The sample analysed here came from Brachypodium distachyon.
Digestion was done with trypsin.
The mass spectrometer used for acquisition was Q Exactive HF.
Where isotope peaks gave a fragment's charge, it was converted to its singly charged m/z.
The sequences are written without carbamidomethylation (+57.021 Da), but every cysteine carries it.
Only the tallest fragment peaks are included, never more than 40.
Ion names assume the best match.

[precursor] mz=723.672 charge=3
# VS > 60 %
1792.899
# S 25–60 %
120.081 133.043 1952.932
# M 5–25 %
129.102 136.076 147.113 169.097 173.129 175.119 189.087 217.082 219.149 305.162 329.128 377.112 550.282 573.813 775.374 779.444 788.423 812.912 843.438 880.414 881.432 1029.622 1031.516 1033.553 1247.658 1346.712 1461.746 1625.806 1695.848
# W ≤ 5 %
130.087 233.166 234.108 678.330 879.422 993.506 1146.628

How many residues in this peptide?
Peptide length = 19 residues.

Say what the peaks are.
175.119 y1+
1033.553 y9+
1247.658 y11+
1346.712 y12+
1461.746 y13+
812.912 y14++
1695.848 y15+
1792.899 y16+
1952.932 y17+
217.082 b2+
377.112 b3+
189.087 a2+
169.097 PA internal
329.128 CPA internal
120.081 imm(F)
133.043 imm(C(cam))
136.076 imm(Y)

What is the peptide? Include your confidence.
SECPAYDVVDAANGFEIRR [0.99]

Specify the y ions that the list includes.
y1, y9, y11, y12, y13, y14, y15, y16 and y17.

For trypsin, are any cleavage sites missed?
1 missed, following R18.

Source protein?
Heme-binding protein 2 (LOC100845676, I1HD73), residues 30 to 48.